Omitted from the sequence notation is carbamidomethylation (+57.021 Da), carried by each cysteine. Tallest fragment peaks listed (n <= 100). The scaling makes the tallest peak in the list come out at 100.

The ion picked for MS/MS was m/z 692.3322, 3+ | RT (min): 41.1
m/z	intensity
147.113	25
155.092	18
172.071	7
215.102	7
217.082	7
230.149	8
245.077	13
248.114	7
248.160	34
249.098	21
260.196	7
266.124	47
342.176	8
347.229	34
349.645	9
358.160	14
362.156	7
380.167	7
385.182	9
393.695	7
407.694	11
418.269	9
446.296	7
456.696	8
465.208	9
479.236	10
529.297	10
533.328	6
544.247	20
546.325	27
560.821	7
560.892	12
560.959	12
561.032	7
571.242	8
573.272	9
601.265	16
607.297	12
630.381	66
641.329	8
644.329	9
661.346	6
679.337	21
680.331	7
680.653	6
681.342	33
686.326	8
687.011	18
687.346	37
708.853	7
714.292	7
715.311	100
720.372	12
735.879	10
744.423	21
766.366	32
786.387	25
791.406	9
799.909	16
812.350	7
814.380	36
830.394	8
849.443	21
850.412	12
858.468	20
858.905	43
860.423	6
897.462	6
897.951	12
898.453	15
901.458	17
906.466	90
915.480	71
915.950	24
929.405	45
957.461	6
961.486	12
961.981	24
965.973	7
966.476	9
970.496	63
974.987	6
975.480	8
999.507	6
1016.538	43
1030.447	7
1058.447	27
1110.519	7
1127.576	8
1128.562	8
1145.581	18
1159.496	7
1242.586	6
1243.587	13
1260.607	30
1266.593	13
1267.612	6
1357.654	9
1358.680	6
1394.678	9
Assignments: 147.113 (y1); 260.196 (y2); 347.229 (y3); 446.296 (y4); 533.328 (y5); 630.381 (y6); 744.423 (y7); 858.468 (y8); 915.480 (y9); 1016.538 (y10); 1145.581 (y11); 1260.607 (y12); 830.394 (y16^2); 858.905 (y17^2); 544.247 (b6); 601.265 (b7); 715.311 (b8); 358.160 (b8^2); 814.380 (b9); 407.694 (b9^2); 929.405 (b10); 465.208 (b10^2); 1058.447 (b11); 1159.496 (b12); 898.453 (y9-NH3); 999.507 (y10-NH3); 1127.576 (y11-H2O); 1128.562 (y11-NH3); 1242.586 (y12-H2O); 1243.587 (y12-NH3); 349.645 (b8-NH3^2); 456.696 (b10-NH3^2); 571.242 (b12-H2O^2); 714.292 (b15-NH3^2); 573.272 (a7); 786.387 (a9); 1030.447 (a11); 686.326 (parent-NH3^3); 172.071 (internal GN); 215.102 (internal VD); 217.082 (internal DE-CO); 245.077 (internal DE)
Potential peptides: {"SRGGGEGNVDETGNNPSVSLK via the M+1 peak": 0.90}
Calculated monoisotopic mass: 2072.9723 Da | Intensity explained: 49% | Bonds covered: 17 of 20 | Source protein: Transcriptional regulator ATRX (ATRX, P46100) | Location: 1962-1982 | Precursor neutral mass: 2073.975 Da (M+1 peak) | Residues the ladder does not order: S1-G4
Likely interfering peptide: HQNVQLPREGQEDQGLTK [z=3] - 248.160 (y2); 266.124 (b2); 380.167 (b3); 418.269 (y4); 479.236 (b4); 546.325 (y5); 607.297 (b5); 661.346 (y6); 975.480 (y9)

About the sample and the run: The sample under study is from Homo sapiens. Sample conditions: strain: NB4; material: cells; medium: RPMI-1640; method: label-free nanoLC-MS/MS, Q Exactive, Top10 HCD. Peptides were produced with trypsin as the protease. Fragmentation = HCD.